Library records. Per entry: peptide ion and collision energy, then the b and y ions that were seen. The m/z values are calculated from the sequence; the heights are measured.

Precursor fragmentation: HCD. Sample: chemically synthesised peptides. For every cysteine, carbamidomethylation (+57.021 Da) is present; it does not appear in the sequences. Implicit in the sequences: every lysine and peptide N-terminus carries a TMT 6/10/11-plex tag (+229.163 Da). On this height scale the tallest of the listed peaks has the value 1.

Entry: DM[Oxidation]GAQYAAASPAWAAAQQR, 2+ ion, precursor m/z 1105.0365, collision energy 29
m/z 175.119 abundance 0.310 annotation y1 / m/z 303.178 abundance 0.080 annotation y2 / m/z 345.197 abundance 0.410 annotation b1 / m/z 431.236 abundance 0.060 annotation y3 / m/z 492.233 abundance 0.130 annotation b2 / m/z 502.273 abundance 0.170 annotation y4 / m/z 549.254 abundance 0.110 annotation b3 / m/z 573.310 abundance 0.240 annotation y5 / m/z 620.291 abundance 0.180 annotation b4 / m/z 644.347 abundance 0.270 annotation y6 /
m/z 748.350 abundance 0.300 annotation b5 / m/z 830.427 abundance 0.180 annotation y7 / m/z 911.413 abundance 0.290 annotation b6 / m/z 982.450 abundance 0.360 annotation b7 / m/z 998.517 abundance 1.000 annotation y9 / m/z 1053.487 abundance 0.280 annotation b8 / m/z 1085.549 abundance 0.680 annotation y10 / m/z 1124.524 abundance 0.360 annotation b9 / m/z 1156.586 abundance 0.560 annotation y11 / m/z 1211.556 abundance 0.390 annotation b10 /
m/z 1227.623 abundance 0.660 annotation y12 / m/z 1298.660 abundance 0.640 annotation y13 / m/z 1379.646 abundance 0.120 annotation b12 / m/z 1461.723 abundance 0.480 annotation y14 / m/z 1565.726 abundance 0.080 annotation b13 / m/z 1589.782 abundance 0.230 annotation y15 / m/z 1660.819 abundance 0.120 annotation y16 / m/z 1717.840 abundance 0.210 annotation y17

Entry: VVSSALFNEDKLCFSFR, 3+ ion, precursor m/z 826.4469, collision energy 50
m/z 175.119 abundance 0.550 annotation y1 / m/z 322.187 abundance 0.100 annotation y2 / m/z 329.239 abundance 1.000 annotation b1 / m/z 409.219 abundance 0.090 annotation y3 / m/z 428.307 abundance 0.460 annotation b2 / m/z 515.339 abundance 0.400 annotation b3 / m/z 556.288 abundance 0.090 annotation y4 / m/z 593.834 abundance 0.020 annotation y7++ / m/z 602.371 abundance 0.590 annotation b4 / m/z 673.408 abundance 0.490 annotation b5 /
m/z 716.318 abundance 0.070 annotation y5 / m/z 786.492 abundance 0.170 annotation b6 / m/z 829.403 abundance 0.060 annotation y6 / m/z 933.561 abundance 0.020 annotation b7 / m/z 1047.604 abundance 0.020 annotation b8 / m/z 1186.660 abundance 0.040 annotation y7 / m/z 1291.673 abundance 0.010 annotation b10

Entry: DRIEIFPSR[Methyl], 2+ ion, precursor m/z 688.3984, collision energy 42
m/z 189.135 abundance 1.000 annotation y1 / m/z 276.167 abundance 0.050 annotation y2 / m/z 317.190 abundance 0.050 annotation y5++ / m/z 345.197 abundance 0.350 annotation b1 / m/z 372.216 abundance 0.520 annotation b4++ / m/z 373.219 abundance 0.320 annotation y3 / m/z 428.758 abundance 0.110 annotation b5++ / m/z 501.298 abundance 0.130 annotation b2 / m/z 502.292 abundance 0.200 annotation b6++ / m/z 516.303 abundance 0.470 annotation y8++ /
m/z 520.288 abundance 0.150 annotation y4 / m/z 550.819 abundance 0.070 annotation b7++ / m/z 594.335 abundance 0.140 annotation b8++ / m/z 614.382 abundance 0.040 annotation b3 / m/z 633.372 abundance 0.310 annotation y5 / m/z 743.425 abundance 0.310 annotation b4 / m/z 762.414 abundance 0.140 annotation y6 / m/z 856.509 abundance 0.160 annotation b5 / m/z 875.499 abundance 0.210 annotation y7 / m/z 1003.577 abundance 0.160 annotation b6 /
m/z 1100.630 abundance 0.020 annotation b7 / m/z 1187.662 abundance 0.080 annotation b8

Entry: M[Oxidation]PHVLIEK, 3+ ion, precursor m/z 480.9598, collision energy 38
m/z 306.162 abundance 1.000 annotation b3++ / m/z 309.705 abundance 0.170 annotation y3++ / m/z 355.696 abundance 0.380 annotation b4++ / m/z 366.247 abundance 0.020 annotation y4++ / m/z 376.276 abundance 0.420 annotation y1 / m/z 377.206 abundance 0.150 annotation b1 / m/z 412.239 abundance 0.080 annotation b5++ / m/z 474.258 abundance 0.020 annotation b2 / m/z 505.318 abundance 0.650 annotation y2 / m/z 611.317 abundance 0.250 annotation b3 /
m/z 618.402 abundance 0.580 annotation y3 / m/z 710.386 abundance 0.020 annotation b4 / m/z 731.486 abundance 0.420 annotation y4 / m/z 830.555 abundance 0.060 annotation y5

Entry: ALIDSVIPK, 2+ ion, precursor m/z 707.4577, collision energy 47
m/z 301.207 abundance 1.000 annotation b1 / m/z 376.276 abundance 0.430 annotation y1 / m/z 414.291 abundance 0.640 annotation b2 / m/z 473.328 abundance 1.000 annotation y2 / m/z 527.375 abundance 0.160 annotation b3 / m/z 586.413 abundance 0.070 annotation y3 / m/z 642.402 abundance 0.590 annotation b4 / m/z 729.434 abundance 0.410 annotation b5 / m/z 772.513 abundance 0.010 annotation y5 / m/z 828.503 abundance 0.090 annotation b6 /
m/z 941.587 abundance 0.020 annotation b7

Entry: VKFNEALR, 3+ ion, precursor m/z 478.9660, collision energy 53
m/z 175.119 abundance 1.000 annotation y1 / m/z 288.203 abundance 0.080 annotation y2 / m/z 329.239 abundance 0.280 annotation b1 / m/z 343.752 abundance 0.200 annotation b2++ / m/z 359.240 abundance 0.210 annotation y3 / m/z 417.286 abundance 0.110 annotation b3++ / m/z 474.308 abundance 0.170 annotation b4++ / m/z 488.283 abundance 0.040 annotation y4 / m/z 538.829 abundance 0.020 annotation b5++ / m/z 602.326 abundance 0.030 annotation y5 /
m/z 749.394 abundance 0.030 annotation y6

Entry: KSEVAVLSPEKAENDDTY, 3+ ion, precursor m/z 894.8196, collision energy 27
m/z 182.081 abundance 0.030 annotation y1 / m/z 283.129 abundance 0.060 annotation y2 / m/z 294.218 abundance 0.020 annotation b1++ / m/z 402.255 abundance 0.130 annotation b3++ / m/z 451.789 abundance 0.130 annotation b4++ / m/z 487.308 abundance 0.520 annotation b5++ / m/z 536.842 abundance 0.910 annotation b6++ / m/z 587.428 abundance 0.020 annotation b1 / m/z 593.384 abundance 1.000 annotation b7++ / m/z 627.226 abundance 0.020 annotation y5 /
m/z 636.900 abundance 0.950 annotation b8++ / m/z 705.833 abundance 0.180 annotation y10++ / m/z 749.349 abundance 0.070 annotation y11++ / m/z 749.948 abundance 0.030 annotation b10++ / m/z 803.503 abundance 0.020 annotation b3 / m/z 805.891 abundance 0.030 annotation y12++ / m/z 827.305 abundance 0.020 annotation y7 / m/z 902.571 abundance 0.030 annotation b4 / m/z 928.577 abundance 0.080 annotation b11++ / m/z 964.095 abundance 0.040 annotation b12++ /
m/z 973.608 abundance 0.050 annotation b5 / m/z 1028.616 abundance 0.050 annotation b13++ / m/z 1072.677 abundance 0.070 annotation b6 / m/z 1085.638 abundance 0.020 annotation b14++ / m/z 1143.151 abundance 0.020 annotation b15++ / m/z 1184.563 abundance 0.030 annotation y8 / m/z 1200.665 abundance 0.030 annotation b16++ / m/z 1272.793 abundance 0.050 annotation b8 / m/z 1313.606 abundance 0.010 annotation y9 / m/z 1410.659 abundance 0.160 annotation y10 /
m/z 1497.691 abundance 0.090 annotation y11 / m/z 1610.775 abundance 0.030 annotation y12